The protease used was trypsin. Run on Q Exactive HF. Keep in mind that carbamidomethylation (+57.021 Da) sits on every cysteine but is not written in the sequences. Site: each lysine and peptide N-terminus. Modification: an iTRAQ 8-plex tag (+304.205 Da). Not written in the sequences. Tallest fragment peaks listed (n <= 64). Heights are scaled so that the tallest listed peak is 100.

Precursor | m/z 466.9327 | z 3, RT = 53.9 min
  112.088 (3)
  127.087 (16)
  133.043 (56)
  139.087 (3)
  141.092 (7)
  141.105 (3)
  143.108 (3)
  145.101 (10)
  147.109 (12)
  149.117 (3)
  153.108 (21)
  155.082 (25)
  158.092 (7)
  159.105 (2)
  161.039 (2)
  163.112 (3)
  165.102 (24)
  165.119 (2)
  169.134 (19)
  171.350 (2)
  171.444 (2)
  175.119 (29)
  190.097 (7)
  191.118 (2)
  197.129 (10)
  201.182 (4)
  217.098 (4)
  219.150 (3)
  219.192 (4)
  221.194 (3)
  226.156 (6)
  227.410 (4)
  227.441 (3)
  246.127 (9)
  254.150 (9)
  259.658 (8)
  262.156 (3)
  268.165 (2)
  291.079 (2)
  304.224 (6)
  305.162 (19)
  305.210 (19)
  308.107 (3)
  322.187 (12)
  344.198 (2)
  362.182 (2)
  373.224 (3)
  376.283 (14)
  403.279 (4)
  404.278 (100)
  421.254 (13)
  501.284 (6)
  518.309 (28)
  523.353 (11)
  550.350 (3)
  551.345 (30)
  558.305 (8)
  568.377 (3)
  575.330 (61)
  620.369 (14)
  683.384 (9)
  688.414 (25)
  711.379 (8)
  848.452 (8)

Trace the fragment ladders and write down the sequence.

Precursor (3+) at m/z 466.9327: neutral mass 1397.776 Da.

From a start of water plus a proton (19.018), the y ions read from the C-terminal end:
y1 175.119: +156.101 = R
y2 322.187: +147.068 = F
y3 421.254: +99.067 = V
y4 518.309: +97.055 = P
y5 575.330: +57.021 = G
y6 688.414: +113.084 = L/I
y7 848.452: +160.038 = C(+57.02)
Subtract the last y ion from the whole peptide (MH+): 550.33 = maybe F + V, after taking off the terminal +304.21; order not shown

Reading from the N-terminal end, the b series starts at a proton (1.007):
b1 404.278: +403.271 = V with the terminal +304.21
b2 551.345: +147.067 = F
b3 711.379: +160.034 = C(+57.02)

The peptide matched here is VFCIGPVFR; its mass is calculated as 1397.780 Da. The mass differences alone cannot distinguish L from I.

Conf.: confident
Assignments: 112.088 -> immonium R-NH3 | 127.087 -> internal-GP-CO | 133.043 -> immonium C(cam) | 155.082 -> internal-GP | 158.092 -> y1-NH3 | 169.134 -> internal-PV-CO | 175.119 -> y1 | 197.129 -> internal-PV | 254.150 -> internal-GPV | 259.658 -> y4²⁺ | 268.165 -> internal-IGP | 305.162 -> y2-NH3 | 305.210 -> intact tag | 308.107 -> internal-FC | 322.187 -> y2 | 344.198 -> internal-PVF | 376.283 -> a1 | 404.278 -> b1 | 421.254 -> y3 | 501.284 -> y4-NH3 | 518.309 -> y4 | 523.353 -> a2 | 551.345 -> b2 | 558.305 -> y5-NH3 | 575.330 -> y5 | 683.384 -> a3 | 688.414 -> y6 | 711.379 -> b3 | 848.452 -> y7